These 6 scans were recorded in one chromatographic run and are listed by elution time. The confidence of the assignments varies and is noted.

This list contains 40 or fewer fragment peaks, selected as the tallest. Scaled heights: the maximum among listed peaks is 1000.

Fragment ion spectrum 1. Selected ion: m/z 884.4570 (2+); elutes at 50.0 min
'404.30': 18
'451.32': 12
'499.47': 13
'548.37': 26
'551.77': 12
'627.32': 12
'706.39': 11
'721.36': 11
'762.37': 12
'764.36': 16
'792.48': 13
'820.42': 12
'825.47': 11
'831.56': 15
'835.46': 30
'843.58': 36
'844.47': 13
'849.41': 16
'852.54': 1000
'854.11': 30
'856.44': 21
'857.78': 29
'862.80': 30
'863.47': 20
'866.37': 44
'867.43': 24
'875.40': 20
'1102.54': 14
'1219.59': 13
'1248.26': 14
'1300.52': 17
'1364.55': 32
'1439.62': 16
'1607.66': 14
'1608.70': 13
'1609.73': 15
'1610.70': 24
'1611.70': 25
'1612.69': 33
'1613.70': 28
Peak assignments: 1364.55 -> y14
Assignment: (+304.21)-VSSGEM(+15.99)MVGGLAPGR (confidence 0.30); (+304.21)-VSSGEMM(+15.99)VGGLAPGR (confidence 0.25)

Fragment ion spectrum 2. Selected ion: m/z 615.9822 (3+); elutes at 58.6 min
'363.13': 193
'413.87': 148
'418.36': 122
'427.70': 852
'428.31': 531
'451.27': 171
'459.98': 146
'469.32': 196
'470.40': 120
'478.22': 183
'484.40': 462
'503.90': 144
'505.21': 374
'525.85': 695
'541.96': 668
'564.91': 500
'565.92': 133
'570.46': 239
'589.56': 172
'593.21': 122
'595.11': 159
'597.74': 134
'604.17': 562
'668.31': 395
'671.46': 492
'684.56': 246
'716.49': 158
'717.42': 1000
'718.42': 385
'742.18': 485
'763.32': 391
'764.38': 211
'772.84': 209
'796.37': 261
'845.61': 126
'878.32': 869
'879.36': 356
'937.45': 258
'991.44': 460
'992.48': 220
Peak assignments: 505.21 -> y5; 668.31 -> y6; 796.37 -> y7; 937.45 -> b6; 525.85 -> b7^2+; 671.46 -> b9^2+; 503.90 -> y9-18^2+
Assignment: (+304.21)-AMTTLN(+0.98)IQYGDSAR (confidence 0.75)

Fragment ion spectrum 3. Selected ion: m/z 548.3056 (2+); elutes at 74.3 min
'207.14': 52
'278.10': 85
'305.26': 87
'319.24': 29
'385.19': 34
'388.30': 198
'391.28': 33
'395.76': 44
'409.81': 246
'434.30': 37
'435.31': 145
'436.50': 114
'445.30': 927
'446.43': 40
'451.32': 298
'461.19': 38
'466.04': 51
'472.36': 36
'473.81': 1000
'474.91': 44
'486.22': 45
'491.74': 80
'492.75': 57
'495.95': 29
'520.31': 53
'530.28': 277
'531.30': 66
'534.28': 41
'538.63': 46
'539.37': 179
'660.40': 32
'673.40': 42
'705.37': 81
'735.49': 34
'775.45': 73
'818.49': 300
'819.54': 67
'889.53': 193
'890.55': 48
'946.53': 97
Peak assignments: 207.14 -> y2; 278.10 -> y3; 391.28 -> y4; 520.31 -> y5; 705.37 -> b4; 818.49 -> b5; 889.53 -> b6; 946.53 -> b7; 539.37 -> parent-18^2+; 819.54 -> b5 isotope; 890.55 -> b6 isotope
Assignment: (+304.21)-ALSEIAGM (confidence 0.99)
Mods: a TMTpro tag on the N-terminus
Calculated monoisotopic mass: 1094.5966 Da
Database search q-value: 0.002
Protein's organism: Homo sapiens
Cleavage: one end was not made by the enzyme
Residues the ladder does not order: A1-S3

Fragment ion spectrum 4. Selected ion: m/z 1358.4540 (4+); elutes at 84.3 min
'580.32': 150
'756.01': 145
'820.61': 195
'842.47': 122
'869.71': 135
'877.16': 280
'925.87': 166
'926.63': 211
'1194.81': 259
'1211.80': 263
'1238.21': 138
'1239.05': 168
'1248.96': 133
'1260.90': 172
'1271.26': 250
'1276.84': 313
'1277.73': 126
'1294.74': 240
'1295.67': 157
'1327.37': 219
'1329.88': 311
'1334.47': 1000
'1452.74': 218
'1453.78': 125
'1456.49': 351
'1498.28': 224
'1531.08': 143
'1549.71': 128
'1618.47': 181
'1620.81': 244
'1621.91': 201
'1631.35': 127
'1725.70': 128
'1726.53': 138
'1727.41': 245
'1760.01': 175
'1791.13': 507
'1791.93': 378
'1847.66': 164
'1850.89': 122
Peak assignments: 580.32 -> y2; 842.47 -> y4; 1452.74 -> y10; 1620.81 -> y12; 1276.84 -> y18^2+; 1456.49 -> y22^2+; 1791.13 -> y28^2+; 1847.66 -> y29^2+; 1549.71 -> y34^3+; 869.71 -> b9^2+; 1850.89 -> b10; 1260.90 -> b16^2+; 1271.26 -> b26^3+; 820.61 -> b9-98^2+; 877.16 -> b10-98^2+; 1211.80 -> b16-98^2+; 925.87 -> b11-98^2+ or b10^2+; 1327.37 -> b19-98^2+ or b28^3+; 1453.78 -> y10 isotope; 1621.91 -> y12 isotope
Assignment: (+304.21)-LS(+79.97)AEYEK(+304.21)VELPSEEQVSGSQGPSEEK(+304.21)PAPLATEVFDEK(+304.21) (confidence 0.70); (+304.21)-LSAEY(+79.97)EK(+304.21)VELPSEEQVSGSQGPSEEK(+304.21)PAPLATEVFDEK(+304.21) (confidence 0.10)
Protein's organism: Homo sapiens

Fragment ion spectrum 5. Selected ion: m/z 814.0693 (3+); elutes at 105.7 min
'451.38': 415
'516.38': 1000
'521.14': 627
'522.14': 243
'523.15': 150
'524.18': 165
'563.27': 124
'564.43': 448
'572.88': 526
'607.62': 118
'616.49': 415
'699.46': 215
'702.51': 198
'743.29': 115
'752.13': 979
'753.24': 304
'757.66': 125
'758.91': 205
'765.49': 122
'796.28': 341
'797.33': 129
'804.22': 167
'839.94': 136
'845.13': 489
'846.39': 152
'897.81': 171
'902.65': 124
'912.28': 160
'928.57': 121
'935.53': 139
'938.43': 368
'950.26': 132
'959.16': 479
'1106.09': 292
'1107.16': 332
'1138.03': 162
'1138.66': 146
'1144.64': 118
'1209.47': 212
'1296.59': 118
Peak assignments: 524.18 -> y4; 938.43 -> y7; 1209.47 -> y10; 1296.59 -> y11; 846.39 -> b6; 516.38 -> b8^2+; 1144.64 -> b9; 616.49 -> b10^2+; 702.51 -> b12^2+; 845.13 -> b14^2+; 902.65 -> b15^2+; 959.16 -> b16^2+; 1138.03 -> b19^2+; 950.26 -> b16-18^2+; 752.13 -> y6 or b13^2+
Assignment: (+304.21)-TIQGAANALSGDVWDIDNEF (confidence 0.90)
Mods: a TMTpro tag on the N-terminus
Calculated monoisotopic mass: 2439.1879 Da
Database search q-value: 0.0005
Protein's organism: Homo sapiens
Cleavage: one end was not made by the enzyme
Residues the ladder does not order: T1-A6, N7-A8, G11-D12, D17-E19

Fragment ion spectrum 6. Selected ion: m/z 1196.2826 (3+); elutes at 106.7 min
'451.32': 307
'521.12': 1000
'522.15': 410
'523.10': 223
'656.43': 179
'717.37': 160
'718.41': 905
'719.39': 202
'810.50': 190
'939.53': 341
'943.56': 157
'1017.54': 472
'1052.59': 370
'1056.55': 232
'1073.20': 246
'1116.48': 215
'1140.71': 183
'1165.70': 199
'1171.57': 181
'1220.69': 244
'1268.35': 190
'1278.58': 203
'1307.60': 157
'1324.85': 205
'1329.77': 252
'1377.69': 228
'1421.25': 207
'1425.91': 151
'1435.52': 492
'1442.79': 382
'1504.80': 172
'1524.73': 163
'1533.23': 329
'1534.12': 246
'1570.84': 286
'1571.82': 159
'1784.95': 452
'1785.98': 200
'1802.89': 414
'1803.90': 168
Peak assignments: 451.32 -> y1; 810.50 -> y4; 939.53 -> y5; 1052.59 -> y6; 1165.70 -> y7; 1802.89 -> y12; 1073.20 -> y15^2+; 1435.52 -> y22^2+; 718.41 -> b4; 943.56 -> b6; 1056.55 -> b7; 1171.57 -> b8; 1329.77 -> b10; 1442.79 -> b11; 1570.84 -> b12; 1784.95 -> b14; 1268.35 -> b20^2+; 1324.85 -> b21^2+; 1377.69 -> y21-18^2+; 719.39 -> b4 isotope; 1571.82 -> b12 isotope; 1785.98 -> b14 isotope; 1803.90 -> y12 isotope
Assignment: (+304.21)-GDLQPQLDSALQDVN(+0.98)DMYLLLEETEK(+304.21) (confidence 0.75); (+304.21)-GDLQPQLDSALQ(+0.98)DVNDMYLLLEETEK(+304.21) (confidence 0.10)
Protein's organism: Homo sapiens

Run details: Taxon: Homo sapiens. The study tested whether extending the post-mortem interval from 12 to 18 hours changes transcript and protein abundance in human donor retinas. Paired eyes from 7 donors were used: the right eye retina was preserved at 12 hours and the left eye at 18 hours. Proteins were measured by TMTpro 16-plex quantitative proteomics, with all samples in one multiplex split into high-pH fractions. Conditions of this sample: material: retina (macular punch inferior to fovea); mixed in multiplex: post-mortem interval 12 h and 18 h, 7 donors; fraction: high pH fraction 22% acetonitrile. Proteolytic enzyme: trypsin. MS/MS on Orbitrap Eclipse, fragmentation by CID. The fragment scans are low resolution (about ±0.5 m/z).